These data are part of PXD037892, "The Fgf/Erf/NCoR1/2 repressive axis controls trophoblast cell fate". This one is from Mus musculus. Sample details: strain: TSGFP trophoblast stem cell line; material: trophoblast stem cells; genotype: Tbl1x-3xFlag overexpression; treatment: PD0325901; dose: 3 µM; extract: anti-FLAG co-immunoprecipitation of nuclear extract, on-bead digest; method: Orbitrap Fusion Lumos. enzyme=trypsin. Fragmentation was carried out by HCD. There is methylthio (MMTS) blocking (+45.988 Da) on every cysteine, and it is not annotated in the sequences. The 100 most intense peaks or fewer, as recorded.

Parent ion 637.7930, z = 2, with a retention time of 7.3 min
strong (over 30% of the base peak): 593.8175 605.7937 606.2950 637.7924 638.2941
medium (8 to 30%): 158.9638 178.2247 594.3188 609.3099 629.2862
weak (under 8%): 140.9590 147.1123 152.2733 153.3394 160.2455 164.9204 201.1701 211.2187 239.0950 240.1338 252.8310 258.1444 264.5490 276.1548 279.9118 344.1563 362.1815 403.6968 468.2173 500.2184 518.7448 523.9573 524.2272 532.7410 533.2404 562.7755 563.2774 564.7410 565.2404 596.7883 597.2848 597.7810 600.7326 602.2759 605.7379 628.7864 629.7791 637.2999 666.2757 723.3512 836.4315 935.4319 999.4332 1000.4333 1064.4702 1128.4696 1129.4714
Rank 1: RLSHDNM[Oxidation]EEK [fairly confident]
Mods: oxidation on M7; Matched intensity: 70%; Bond coverage: 4 of 9; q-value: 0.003; Residues the ladder does not order: R1-D5, M7-E8
Ion assignments:
y(1)	147.1123
y(2)	276.1548
y(5)	666.2757
b(5)	609.3099
b(6)	723.3512
b(6)++	362.1815
b(8)	999.4332
b(8)++	500.2184
b(9)	1128.4696
b(9)++	564.7410
y(2)-H2O	258.1444
y(5)-CH4SO	602.2759
b(8)-CH4SO	935.4319
b(9)-CH4SO	1064.4702
parent-CH4SO++	605.7937
parent-H2O++	628.7864
parent-NH3++	629.2862
parent++	637.7924
b(9)++ isotope	565.2404
parent-CH4SO++ isotope	606.2950
parent++ isotope	638.2941
b(8) isotope	1000.4333
b(9) isotope	1129.4714